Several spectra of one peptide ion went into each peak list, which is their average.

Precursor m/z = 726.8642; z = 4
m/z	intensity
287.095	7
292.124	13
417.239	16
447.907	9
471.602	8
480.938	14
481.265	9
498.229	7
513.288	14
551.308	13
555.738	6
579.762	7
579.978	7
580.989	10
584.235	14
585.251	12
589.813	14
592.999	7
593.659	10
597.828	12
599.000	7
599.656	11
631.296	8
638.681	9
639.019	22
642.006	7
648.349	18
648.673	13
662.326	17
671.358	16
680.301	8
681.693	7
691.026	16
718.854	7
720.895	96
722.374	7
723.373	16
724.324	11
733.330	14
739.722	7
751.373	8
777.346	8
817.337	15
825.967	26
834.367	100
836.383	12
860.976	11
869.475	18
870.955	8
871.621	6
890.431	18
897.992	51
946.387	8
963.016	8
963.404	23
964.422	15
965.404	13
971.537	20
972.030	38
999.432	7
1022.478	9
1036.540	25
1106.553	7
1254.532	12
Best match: K[Acetyl]VGYNPDKIHFVPISGFEGDNMIER (likely, 70%); else KVGYNPDK[Acetyl]IHFVPISGFEGDNMIER (unlikely, 25%)
Positional isomers that this scan does not fully resolve.
Organism: Zea mays
Peak annotations, assuming the first:
417.239	y3+
447.907	b11+++
480.938	b12+++
481.265	internal HFVP
513.288	b13+++
555.738	y9++
579.978	b15+++
597.828	b10++
599.000	b16+++
662.326	y5+
671.358	b11++
691.026	b18+++
720.895	b12++
722.374	precursor-H2O++++
724.324	y13-NH3++
777.346	y6+
817.337	y7-NH3+
825.967	b14++
834.367	y7+
860.976	b15-NH3++
869.475	b15++
897.992	b16++
946.387	y8-NH3+
963.016	b17-NH3++
963.404	y8+
964.422	y8+ isotope
971.537	b17++
972.030	b17++ isotope
1036.540	y18-NH3++
1254.532	y11+

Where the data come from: The sample derives from Zea mays. The spectra were recorded with CID fragmentation.